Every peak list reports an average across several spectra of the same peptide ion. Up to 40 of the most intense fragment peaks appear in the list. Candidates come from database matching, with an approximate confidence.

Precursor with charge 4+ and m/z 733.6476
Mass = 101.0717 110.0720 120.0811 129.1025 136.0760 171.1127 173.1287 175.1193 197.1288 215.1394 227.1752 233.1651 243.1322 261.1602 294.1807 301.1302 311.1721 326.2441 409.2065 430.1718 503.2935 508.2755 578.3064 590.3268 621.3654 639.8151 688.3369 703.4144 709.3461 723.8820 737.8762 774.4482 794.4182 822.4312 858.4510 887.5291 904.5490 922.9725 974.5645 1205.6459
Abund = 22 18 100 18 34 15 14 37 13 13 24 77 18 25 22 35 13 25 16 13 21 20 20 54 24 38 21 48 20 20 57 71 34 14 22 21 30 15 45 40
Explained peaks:
101.0717  Q immonium
110.0720  H immonium
136.0760  Y immonium
171.1127  internal-AV
175.1193  y1
197.1288  internal-PV
215.1394  internal-Q(deam)L-CO
243.1322  internal-Q(deam)L
301.1302  b2
311.1721  internal-NPV
430.1718  b3
503.2935  y4
590.3268  y5
639.8151  b11++
688.3369  b12++
703.4144  y6
737.8762  b13++
774.4482  y7
794.4182  b14++
858.4510  b15++
887.5291  y8
922.9725  b16++
974.5645  y9
Top candidate: YHEAVLQSVHNPVLQQ(deam)LSIAISSLQR
Confidence in the match: probable
Other candidates: YHEAVLQSVHNPVLQ(deam)QLSIAISSLQR (unlikely)
Positional isomers that this scan does not fully resolve.
PTMs: deamidation on Q16 | Theoretical neutral mass: 2930.5614 Da | Matched intensity: 57% | Bond coverage: 15 of 25 | From protein: Galactonate operon transcriptional repressor (dgoR, P31460) | Protein positions: 149-174 | Organism: Escherichia coli | Order taken from the database: Y1-H2, A4-N11, S23-Q25

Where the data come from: Biological source: Escherichia coli. MS2 fragmentation method: HCD.